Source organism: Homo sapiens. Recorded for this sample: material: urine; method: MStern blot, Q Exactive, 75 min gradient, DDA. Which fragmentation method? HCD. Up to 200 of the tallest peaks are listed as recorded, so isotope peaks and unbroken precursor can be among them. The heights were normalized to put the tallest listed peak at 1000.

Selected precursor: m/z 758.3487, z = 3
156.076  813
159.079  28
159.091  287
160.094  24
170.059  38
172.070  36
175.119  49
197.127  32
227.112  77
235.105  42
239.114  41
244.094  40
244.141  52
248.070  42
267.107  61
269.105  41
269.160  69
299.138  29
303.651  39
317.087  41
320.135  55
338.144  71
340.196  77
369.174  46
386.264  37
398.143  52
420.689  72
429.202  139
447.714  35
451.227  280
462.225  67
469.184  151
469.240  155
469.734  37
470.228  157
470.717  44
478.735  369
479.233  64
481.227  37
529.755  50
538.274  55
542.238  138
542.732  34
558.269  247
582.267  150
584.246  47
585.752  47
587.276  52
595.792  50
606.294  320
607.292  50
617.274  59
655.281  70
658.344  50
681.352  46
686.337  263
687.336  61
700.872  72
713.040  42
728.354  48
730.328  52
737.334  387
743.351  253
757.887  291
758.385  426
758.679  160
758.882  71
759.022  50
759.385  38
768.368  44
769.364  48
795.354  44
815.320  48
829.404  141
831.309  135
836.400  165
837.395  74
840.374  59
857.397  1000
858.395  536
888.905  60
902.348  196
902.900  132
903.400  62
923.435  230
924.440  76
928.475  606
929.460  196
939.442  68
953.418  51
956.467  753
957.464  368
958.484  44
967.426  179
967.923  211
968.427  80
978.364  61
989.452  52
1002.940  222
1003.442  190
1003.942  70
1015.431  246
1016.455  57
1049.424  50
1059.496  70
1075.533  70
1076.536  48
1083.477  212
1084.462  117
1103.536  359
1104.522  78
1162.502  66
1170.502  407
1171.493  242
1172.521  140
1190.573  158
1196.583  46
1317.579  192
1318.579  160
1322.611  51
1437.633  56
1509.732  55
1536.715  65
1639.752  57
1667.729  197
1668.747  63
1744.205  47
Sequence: SRWQQGNVFSC(cam)SVMHEALH (confidence 99%)
Formula: C97H145N31O29S2
Monoisotopic mass: 2272.0266 Da
Error: -1.0 ppm
Intensity explained: 75%
Neutral mass: 2272.024 Da
Fragment ions: y1+ at 156.076, y2+ at 269.160, y3+ at 340.196, y4+ at 469.240, y5+ at 606.294, y5++ at 303.651, y6+ at 737.334, y6++ at 369.174, y7+ at 836.400, y8+ at 923.435, y8++ at 462.225, y9+ at 1083.477, y9++ at 542.238, y10+ at 1170.502, y10++ at 585.752, y11+ at 1317.579, y17++ at 1015.431, b2+ at 244.141, b4+ at 558.269, b5+ at 686.337, b6+ at 743.351, b7+ at 857.397, b7++ at 429.202, b8+ at 956.467, b8++ at 478.735, b9+ at 1103.536, b10+ at 1190.573, b10++ at 595.792, b12+ at 1437.633, b13+ at 1536.715, b14+ at 1667.729, b15++ at 902.900, b16++ at 967.426, b17++ at 1002.940, b18++ at 1059.496, y4-H2O+ at 451.227, b2-NH3+ at 227.112, b7-NH3+ at 840.374, b7-NH3++ at 420.689, b8-NH3+ at 939.442, b8-H2O++ at 469.734, b8-NH3++ at 470.228, b10-NH3++ at 587.276, a5+ at 658.344, a7+ at 829.404, a8+ at 928.475, a9+ at 1075.533, a14+ at 1639.752, internal-GN at 172.070, internal-FS at 235.105, internal-HE-CO at 239.114, internal-SC(cam) at 248.070, internal-HE at 267.107, internal-MH at 269.105, internal-HEA-H2O at 320.135, internal-HEA at 338.144, internal-MHEA at 469.184, imm(W) at 159.091, imm(W) 13C at 160.094, b8++ 13C at 479.233, y5+ 13C at 607.292, b5+ 13C at 687.336, b7+ 13C at 858.395, b15++ 13C at 903.400, y8+ 13C at 924.440, b8+ 13C at 957.464, b16++ 13C at 967.923, b16++ 13C2 at 968.427, b17++ 13C at 1003.442, b17++ 13C2 at 1003.942, a9+ 13C at 1076.536, y11+ 13C at 1318.579